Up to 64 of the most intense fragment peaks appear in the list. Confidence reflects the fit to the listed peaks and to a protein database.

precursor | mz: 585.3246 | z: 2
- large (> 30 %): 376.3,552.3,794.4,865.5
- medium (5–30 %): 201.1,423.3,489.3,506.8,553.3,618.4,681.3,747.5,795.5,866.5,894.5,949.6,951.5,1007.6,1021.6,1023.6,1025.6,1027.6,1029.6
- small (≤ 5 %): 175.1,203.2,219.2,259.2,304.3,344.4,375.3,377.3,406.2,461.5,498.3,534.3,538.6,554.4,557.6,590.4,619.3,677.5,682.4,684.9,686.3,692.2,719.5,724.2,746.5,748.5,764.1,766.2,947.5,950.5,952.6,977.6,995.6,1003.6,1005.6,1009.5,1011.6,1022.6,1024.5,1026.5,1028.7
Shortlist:
1. (itraq8)-ALEEFTR (0.99)
Modifications: an iTRAQ 8-plex tag on the N-terminus
Elemental formula: C45[13C]7H84N13[15N]O16
Calculated mass: 1168.6395 Da
Precursor mass error: -4.1 ppm
Matched intensity: 46%
Bonds covered: 6 of 6
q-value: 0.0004
Protein match: Dehydrogenase/reductase SDR family member 7B (Dhrs7b, Q5RJY4)
Neutral mass: 1168.635 Da
Order taken from the database: none
Assigned peaks:
175.1 y1+ +R
423.3 y3+ +FT
552.3 y4+ +E
681.3 y5+ +E
794.4 y6+ +L
376.3 b1+ +(itraq8)-A
489.3 b2+ +L
618.4 b3+ +E
747.5 b4+ +E
894.5 b5+ +F
995.6 b6+ +T
259.2 y2-NH3+
406.2 y3-NH3+
534.3 y4-H2O+
977.6 b6-H2O+
590.4 a3+
719.5 a4+
377.3 b1+ M+1
553.3 y4+ M+1
619.3 b3+ M+1
682.4 y5+ M+1
748.5 b4+ M+1
795.5 y6+ M+1

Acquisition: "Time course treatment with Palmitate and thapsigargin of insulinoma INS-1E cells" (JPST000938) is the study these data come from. The origin of the sample is Rattus rattus. Conditions of this sample: material: INS-1E insulinoma cells; strain: INS-1E. Enzymatic digestion was performed using trypsin. Mass spectrometer LTQ Orbitrap Velos, fragmentation CID. Fragment m/z values are accurate only to about 0.5.